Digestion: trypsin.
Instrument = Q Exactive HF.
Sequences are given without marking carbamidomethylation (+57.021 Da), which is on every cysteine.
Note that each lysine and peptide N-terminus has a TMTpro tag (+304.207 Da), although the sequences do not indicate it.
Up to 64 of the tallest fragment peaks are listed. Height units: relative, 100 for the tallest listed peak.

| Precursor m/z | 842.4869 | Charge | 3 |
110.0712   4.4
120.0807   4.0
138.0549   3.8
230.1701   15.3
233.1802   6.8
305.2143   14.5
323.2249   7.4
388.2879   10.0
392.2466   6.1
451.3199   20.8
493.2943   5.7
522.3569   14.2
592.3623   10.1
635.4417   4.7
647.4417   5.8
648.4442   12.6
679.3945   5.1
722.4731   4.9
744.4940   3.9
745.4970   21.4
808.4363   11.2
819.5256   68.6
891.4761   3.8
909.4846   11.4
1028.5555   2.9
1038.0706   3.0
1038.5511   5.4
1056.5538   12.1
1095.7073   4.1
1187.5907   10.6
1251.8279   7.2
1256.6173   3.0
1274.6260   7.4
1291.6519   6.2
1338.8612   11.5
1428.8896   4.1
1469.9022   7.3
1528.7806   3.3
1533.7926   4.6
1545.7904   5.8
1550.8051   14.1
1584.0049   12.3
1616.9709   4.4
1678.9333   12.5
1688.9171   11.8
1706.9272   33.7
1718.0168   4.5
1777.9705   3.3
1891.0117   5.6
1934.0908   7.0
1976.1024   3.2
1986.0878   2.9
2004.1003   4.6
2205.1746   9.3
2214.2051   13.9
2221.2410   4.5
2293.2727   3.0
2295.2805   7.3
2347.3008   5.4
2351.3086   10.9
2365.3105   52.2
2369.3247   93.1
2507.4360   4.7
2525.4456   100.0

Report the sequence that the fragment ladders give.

The 3+ precursor ion, m/z 842.4869, has neutral mass 2524.439 Da.

y ladder, read from the C-terminal end, beginning with water plus a proton (19.018):
y1 451.3199: +432.3021 = K(+304.21)
y2 522.3569: +71.0370 = A
y3 635.4417: +113.0848 = L/I
y4 722.4731: +87.0314 = S
y5 819.5256: +97.0525 = P
y6 1251.8279: +432.3023 = K(+304.21)
y7 1338.8612: +87.0333 = S
y8 1469.9022: +131.0410 = M
y9 1616.9709: +147.0687 = F
y10 1718.0168: +101.0459 = T
y12 1934.0908: +216.0740 = perhaps D + T, or E + S (order unknown)
Delta (MH+ - last y): 591.36 = perhaps M + R, after taking off the terminal +304.21 (order unknown)

b series, N-terminal residue first, counted from a proton (1.007):
b1 392.2466: +391.2393 = S with the terminal +304.21
b2 493.2943: +101.0477 = T
b3 592.3623: +99.0680 = V
b4 679.3945: +87.0322 = S
b5 808.4363: +129.0418 = E
b6 909.4846: +101.0483 = T
b7 1056.5538: +147.0692 = F
b8 1187.5907: +131.0369 = M
b9 1274.6260: +87.0353 = S
b10 1706.9272: +432.3012 = K(+304.21)
b12 1891.0117: +184.0845 = perhaps P + S (order unknown)
b13 2004.1003: +113.0886 = L/I
Delta (MH+ - H2O - last b): 503.34 = perhaps A + K(+304.21) (order unknown)

Record: peptide STVSETFMSKPSIAK, matched; mass 2524.439 Da, calculated. Caveat: nothing in these steps tells L from I.

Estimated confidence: 99%
Interpreted peaks: F immonium = 120.0807 | cleaved tag = 305.2143 | b(1) = 392.2466 | y(1) = 451.3199 | b(2) = 493.2943 | y(2) = 522.3569 | b(3) = 592.3623 | y(3) = 635.4417 | b(4) = 679.3945 | y(4) = 722.4731 | b(5) = 808.4363 | y(5) = 819.5256 | b(6)-H2O = 891.4761 | b(6) = 909.4846 | a(7) = 1028.5555 | b(14)++ = 1038.0706 | b(7)-H2O = 1038.5511 | b(7) = 1056.5538 | b(8) = 1187.5907 | y(6) = 1251.8279 | b(9)-H2O = 1256.6173 | b(9) = 1274.6260 | y(7) = 1338.8612 | y(8) = 1469.9022 | y(9) = 1616.9709 | a(10) = 1678.9333 | b(10)-H2O = 1688.9171 | b(10) = 1706.9272 | y(10) = 1718.0168 | b(12) = 1891.0117 | y(12) = 1934.0908 | a(13) = 1976.1024 | b(13)-H2O = 1986.0878 | b(13) = 2004.1003 | precursor = 2525.4456